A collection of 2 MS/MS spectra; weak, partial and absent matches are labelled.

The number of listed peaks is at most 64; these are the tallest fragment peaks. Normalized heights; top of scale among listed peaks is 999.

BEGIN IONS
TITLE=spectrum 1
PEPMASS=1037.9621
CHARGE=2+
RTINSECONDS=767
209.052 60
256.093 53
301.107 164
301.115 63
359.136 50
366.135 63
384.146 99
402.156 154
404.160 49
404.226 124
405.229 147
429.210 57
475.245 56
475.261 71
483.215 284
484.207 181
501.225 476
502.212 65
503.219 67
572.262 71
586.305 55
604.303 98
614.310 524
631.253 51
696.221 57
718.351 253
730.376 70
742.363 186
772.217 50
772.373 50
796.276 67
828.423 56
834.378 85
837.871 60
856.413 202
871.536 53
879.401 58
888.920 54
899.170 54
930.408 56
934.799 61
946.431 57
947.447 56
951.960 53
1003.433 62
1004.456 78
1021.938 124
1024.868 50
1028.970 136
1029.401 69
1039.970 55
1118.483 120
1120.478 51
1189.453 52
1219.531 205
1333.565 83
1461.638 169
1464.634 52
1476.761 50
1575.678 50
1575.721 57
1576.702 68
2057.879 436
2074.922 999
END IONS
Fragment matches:
b(2): 301.115
b(3)-H2O: 384.146
b(3): 402.156
y(3): 404.226
y(4): 475.261
b(4)-H2O: 483.215
b(4)-NH3: 484.207
b(4): 501.225
y(5)-H2O: 586.305
y(5): 604.303
b(5): 614.310
y(6): 718.351
b(6): 742.363
b(7): 856.413
y(16)-NH3 2+: 879.401
y(8): 946.431
y(17) 2+: 951.960
y(9): 1003.433
precursor-H2O 2+: 1028.970
y(10): 1118.483
y(11): 1219.531
y(12): 1333.565
y(13): 1461.638
precursor: 2074.922
Peptide: [Carbamidomethyl]-DQTVIQNTDGNNNEAWAK
Reliability: 85%
Next best: something else (15%)
Precursor error: -12.3 ppm; Source protein: Serotransferrin (TF, Q29443); Protein positions: 561-578; Species: Bos taurus

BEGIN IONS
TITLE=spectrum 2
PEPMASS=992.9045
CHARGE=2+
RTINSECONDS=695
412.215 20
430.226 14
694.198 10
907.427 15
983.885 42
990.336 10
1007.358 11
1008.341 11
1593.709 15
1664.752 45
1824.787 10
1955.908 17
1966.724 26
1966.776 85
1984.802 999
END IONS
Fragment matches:
y(4)-H2O: 412.215
y(4): 430.226
y(8): 907.427
b(8)-NH3: 990.336
b(8): 1007.358
y(14): 1593.709
y(15): 1664.752
y(16): 1824.787
precursor: 1984.802
Peptide: C[Carbamidomethyl]C[Carbamidomethyl]AADDKE[Carbamidomethyl]AC[Carbamidomethyl]FAVEGPK
Reliability: 10%
Next best: C[Carbamidomethyl]C[Carbamidomethyl]AADDK[Carbamidomethyl]EAC[Carbamidomethyl]FAVEGPK (10%); C[Carbamidomethyl]C[Carbamidomethyl]AADD[Carbamidomethyl]KEAC[Carbamidomethyl]FAVEGPK (10%); C[Carbamidomethyl]C[Carbamidomethyl]AAD[Carbamidomethyl]DKEAC[Carbamidomethyl]FAVEGPK (10%); something else (60%)

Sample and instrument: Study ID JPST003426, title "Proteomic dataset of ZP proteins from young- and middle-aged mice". The sample originates from Mus musculus. Peptides were produced with trypsin as the protease.